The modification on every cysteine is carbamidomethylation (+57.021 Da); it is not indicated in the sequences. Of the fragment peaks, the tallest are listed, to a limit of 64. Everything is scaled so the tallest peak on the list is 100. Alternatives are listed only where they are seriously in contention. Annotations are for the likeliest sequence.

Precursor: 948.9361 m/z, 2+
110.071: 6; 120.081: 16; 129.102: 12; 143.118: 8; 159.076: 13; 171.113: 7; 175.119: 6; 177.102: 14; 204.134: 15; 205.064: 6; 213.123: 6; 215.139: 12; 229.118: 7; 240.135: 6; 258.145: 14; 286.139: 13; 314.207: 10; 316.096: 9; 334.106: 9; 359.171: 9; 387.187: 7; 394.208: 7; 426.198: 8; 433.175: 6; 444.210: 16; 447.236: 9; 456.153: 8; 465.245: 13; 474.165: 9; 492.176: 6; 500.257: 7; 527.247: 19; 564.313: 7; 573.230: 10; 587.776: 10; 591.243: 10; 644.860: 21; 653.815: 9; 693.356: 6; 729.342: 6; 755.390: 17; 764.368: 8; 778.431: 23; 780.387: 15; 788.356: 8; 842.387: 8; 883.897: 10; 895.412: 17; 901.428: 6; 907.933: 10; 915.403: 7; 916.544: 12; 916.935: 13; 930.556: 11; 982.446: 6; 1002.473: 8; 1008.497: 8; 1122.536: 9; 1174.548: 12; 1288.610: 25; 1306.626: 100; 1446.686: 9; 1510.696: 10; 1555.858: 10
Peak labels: 204.134 -> y2; 394.208 -> y3; 465.245 -> y4; 564.313 -> y5; 693.356 -> y6; 780.387 -> y7; 895.412 -> y8; 1008.497 -> y9; 1122.536 -> y10; 1306.626 -> y12; 653.815 -> y12^2+; 159.076 -> b2; 258.145 -> b3; 387.187 -> b4; 444.210 -> b5; 591.243 -> b6; 129.102 -> y1-H2O; 447.236 -> y4-H2O; 1288.610 -> y12-H2O; 1446.686 -> y14-CH4SO; 240.135 -> b3-H2O; 426.198 -> b5-H2O; 527.247 -> b6-CH4SO; 573.230 -> b6-H2O; 916.935 -> precursor-CH4SO^2+; 143.118 -> int. AV-CO; 171.113 -> int. AV; 205.064 -> int. GM[Oxidation]; 229.118 -> int. VE; 286.139 -> int. VEG; 316.096 -> int. EGM[Oxidation]-H2O; 334.106 -> int. EGM[Oxidation]; 433.175 -> int. VEGM[Oxidation]
Putative peptide: SAVEGM[Oxidation]PSNLDSEVAW[Trp->Kynurenin]GK
ID confidence: 90%
Mods: oxidation on M6 and oxidation to kynurenine on W16
Molecular formula: C79H125N21O31S
Precursor mass error: +0.3 ppm
Intensity explained: 59%
Bonds covered: 14 of 17
Organism: Homo sapiens
Observed mass: 1895.858 Da

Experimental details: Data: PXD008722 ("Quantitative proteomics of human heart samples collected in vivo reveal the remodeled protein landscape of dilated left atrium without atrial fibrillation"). Sample source (organism): Homo sapiens. Proteins were proteolysed with trypsin. The spectra come from Q Exactive, and fragmentation was by HCD.